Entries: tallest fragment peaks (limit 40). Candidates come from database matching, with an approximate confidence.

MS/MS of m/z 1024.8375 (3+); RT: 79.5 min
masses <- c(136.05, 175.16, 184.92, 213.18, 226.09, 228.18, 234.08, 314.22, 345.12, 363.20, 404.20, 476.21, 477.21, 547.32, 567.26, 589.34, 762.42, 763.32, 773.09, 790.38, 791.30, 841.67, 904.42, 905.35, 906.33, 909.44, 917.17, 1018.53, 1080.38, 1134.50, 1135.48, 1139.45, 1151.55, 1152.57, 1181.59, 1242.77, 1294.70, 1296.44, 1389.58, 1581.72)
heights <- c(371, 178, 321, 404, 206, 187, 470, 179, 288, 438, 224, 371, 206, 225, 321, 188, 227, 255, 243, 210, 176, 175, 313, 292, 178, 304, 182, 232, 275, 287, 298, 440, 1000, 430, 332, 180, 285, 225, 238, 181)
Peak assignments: y2 (234.08), y3 (363.20), y4 (476.21), y5 (547.32), y7 (762.42), y8 (909.44), y10 (1151.55), b2 (213.18), b3 (314.22), b8 (904.42), b12 (1242.77), y3-H2O (345.12), y10-NH3 (1134.50), b7 or b15^2 (790.38), Y immonium (136.05), y10 isotope (1152.57)
Candidate peptides: {"VITAQYNNPAGLYSSDNIQNFNTALESK": "90%"}
Modified residues: none | Theoretical neutral mass: 3071.4836 Da | Precursor error: +2.3 ppm | Matched intensity: 49% | Neutral mass: 3071.491 Da

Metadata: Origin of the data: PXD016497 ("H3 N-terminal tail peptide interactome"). Sampled organism(s): Xenopus laevis. Sample details: material: egg extract; extract: biotinylated H3.3 N-terminal tail peptide pull-down, streptavidin beads. Proteolysis: trypsin. Precursors were fragmented using HCD; instrument: Orbitrap Fusion. Fragment m/z values are accurate only to about 0.5.